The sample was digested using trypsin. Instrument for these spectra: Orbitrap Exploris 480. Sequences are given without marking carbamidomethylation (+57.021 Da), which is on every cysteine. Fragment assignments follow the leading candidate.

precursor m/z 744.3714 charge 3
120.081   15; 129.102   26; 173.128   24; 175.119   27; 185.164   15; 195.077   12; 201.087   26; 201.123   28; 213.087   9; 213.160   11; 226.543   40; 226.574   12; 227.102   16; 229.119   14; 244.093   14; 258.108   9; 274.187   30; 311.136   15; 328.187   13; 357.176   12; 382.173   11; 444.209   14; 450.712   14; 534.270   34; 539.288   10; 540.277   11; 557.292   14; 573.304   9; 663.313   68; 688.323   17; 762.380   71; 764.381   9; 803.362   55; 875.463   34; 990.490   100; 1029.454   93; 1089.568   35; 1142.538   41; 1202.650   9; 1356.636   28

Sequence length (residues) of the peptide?
Length: 19 residues.

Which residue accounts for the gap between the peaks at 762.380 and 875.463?
Gap: 113.083 | Match: leucine or isoleucine (L/I) | Residue mass: 113.084

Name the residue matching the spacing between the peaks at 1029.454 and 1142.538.
A gap of 113.084 fits leucine or isoleucine (L/I), residue mass 113.084.

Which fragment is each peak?
175.119 -> y(1), 274.187 -> y(2), 534.270 -> y(4), 663.313 -> y(5), 762.380 -> y(6), 875.463 -> y(7), 990.490 -> y(8), 1089.568 -> y(9), 1202.650 -> y(10), 573.304 -> b(5), 803.362 -> b(7), 450.712 -> b(8) 2+, 1029.454 -> b(9), 1142.538 -> b(10), 1356.636 -> b(12), 185.164 -> internal LV-CO, 201.123 -> internal DL-CO, 213.087 -> internal DP, 213.160 -> internal LV, 227.102 -> internal PE, 229.119 -> internal DL, 328.187 -> internal LVD

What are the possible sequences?
KVDMVDDPELVDLVEMEVR [secure, 99%]

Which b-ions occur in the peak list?
b5, b7, b8, b9, b10 and b12.

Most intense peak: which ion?
Ion y(8) is the peak at m/z 990.490: the last 8 residues (DLVEMEVR), charge 1+.